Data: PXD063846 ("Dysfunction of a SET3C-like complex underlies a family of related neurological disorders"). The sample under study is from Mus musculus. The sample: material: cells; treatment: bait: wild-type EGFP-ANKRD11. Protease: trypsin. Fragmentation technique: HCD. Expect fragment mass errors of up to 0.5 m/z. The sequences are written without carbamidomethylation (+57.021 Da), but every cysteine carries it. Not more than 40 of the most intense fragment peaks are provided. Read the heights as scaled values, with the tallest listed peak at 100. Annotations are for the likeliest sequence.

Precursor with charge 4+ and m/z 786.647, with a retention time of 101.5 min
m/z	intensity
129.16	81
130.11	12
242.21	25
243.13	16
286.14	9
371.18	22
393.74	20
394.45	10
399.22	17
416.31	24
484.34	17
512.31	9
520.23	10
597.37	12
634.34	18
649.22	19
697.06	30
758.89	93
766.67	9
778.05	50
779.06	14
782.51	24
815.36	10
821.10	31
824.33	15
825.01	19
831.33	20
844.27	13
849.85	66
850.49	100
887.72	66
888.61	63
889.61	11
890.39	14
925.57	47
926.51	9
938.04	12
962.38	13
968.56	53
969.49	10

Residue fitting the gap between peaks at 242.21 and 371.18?
They sit 128.97 apart, and that matches glutamate (E) (residue mass 129.04).

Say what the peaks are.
{"y4": 520.23, "y5 +E": 649.22, "y6 2+ +H": 393.74, "y14 2+": 824.33, "y16 2+ +VK": 938.04, "y18 3+ +VN": 697.06, "y20 3+ +AD": 758.89, "y21 3+ +G": 778.05, "y22 3+ +E": 821.10, "y23 3+ +S": 849.85, "y24 3+ +I": 887.72, "y25 3+ +L": 925.57, "y26 3+ +E": 968.56, "b2 +IK": 242.21, "b3 +E": 371.18, "b4 +L": 484.34, "b5 +I": 597.37, "p-H2O 4+": 782.51}

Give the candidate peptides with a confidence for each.
IKELISEGADVNVKDFAGWTALHEACNR
How sure: 99%

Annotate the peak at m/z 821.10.
The peak at m/z 821.10 is y22 3+: the last 22 residues (EGADVNVKDFAGWTALHEACNR), charge 3+.

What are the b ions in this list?
b2, b3, b4 and b5.

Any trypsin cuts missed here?
Missed sites: 2, after K2 and K14.

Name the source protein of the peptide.
Ankyrin repeat domain-containing protein 11 (Ankrd11, E9Q4F7), residues 184 to 211.